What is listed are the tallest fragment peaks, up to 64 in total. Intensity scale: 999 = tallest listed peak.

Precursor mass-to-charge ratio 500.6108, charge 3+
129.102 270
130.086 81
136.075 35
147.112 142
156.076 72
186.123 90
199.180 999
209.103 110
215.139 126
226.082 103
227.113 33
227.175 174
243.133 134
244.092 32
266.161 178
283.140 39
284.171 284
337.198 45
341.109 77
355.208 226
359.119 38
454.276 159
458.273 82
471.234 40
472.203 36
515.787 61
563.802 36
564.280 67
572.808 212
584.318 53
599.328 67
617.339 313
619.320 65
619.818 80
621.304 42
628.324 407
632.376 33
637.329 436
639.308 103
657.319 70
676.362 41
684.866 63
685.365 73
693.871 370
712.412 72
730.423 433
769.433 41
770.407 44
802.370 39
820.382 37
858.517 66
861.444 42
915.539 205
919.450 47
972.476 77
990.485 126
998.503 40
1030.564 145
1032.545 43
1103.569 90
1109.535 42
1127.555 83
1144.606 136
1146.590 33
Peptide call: IIENDGKLYVAHK
Match probability: 99%
Also possible: none found
Modifications: none
Elemental formula: C68H110N18O20
Monoisotopic mass: 1498.8144 Da
Precursor error: -2.5 ppm
Explained intensity: 80%
Backbone bonds with an ion: 12 of 12
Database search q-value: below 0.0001
Protein match: Hypothetical lipoprotein (Fjoh_0092, A5FNU6)
Position in protein: 171-183
Precursor neutral mass: 1498.811 Da
Residues whose order the peaks leave open: none
Fragment annotation:
a2 199.180
y11^2+ 637.329
y6 730.423
y11-H2O^2+ 628.324
y12^2+ 693.871
y5 617.339
y2 284.171
y1-H2O 129.102
y3 355.208
y10^2+ 572.808
y8 915.539
y2-H2O 266.161
b2 227.175
y4 454.276
y9 1030.564
y1 147.112
y10 1144.606
int IE 243.133
int IE-CO 215.139
int AH 209.103
int EN-H2O 226.082
int GK 186.123
y8^2+ 458.273
y1-NH3 130.086
int END-H2O 341.109
y12-H2O^2+ iso1 685.365
y7 858.517
y12-H2O^2+ 684.866
y9^2+ 515.787
y3-H2O 337.198
b7 770.407
int YVAH 471.234
int END 359.119
int IEND 472.203
y10-H2O^2+ 563.802
immonium Y 136.075
int EN 244.092

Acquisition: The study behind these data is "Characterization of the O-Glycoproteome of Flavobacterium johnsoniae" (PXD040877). organism=Flavobacterium johnsoniae UW101. Experimental condition: strain: UW101; extract: SDS-PAGE gel bands, trypsin digest. Digestion was done with trypsin. MS instrument: Orbitrap Fusion Lumos.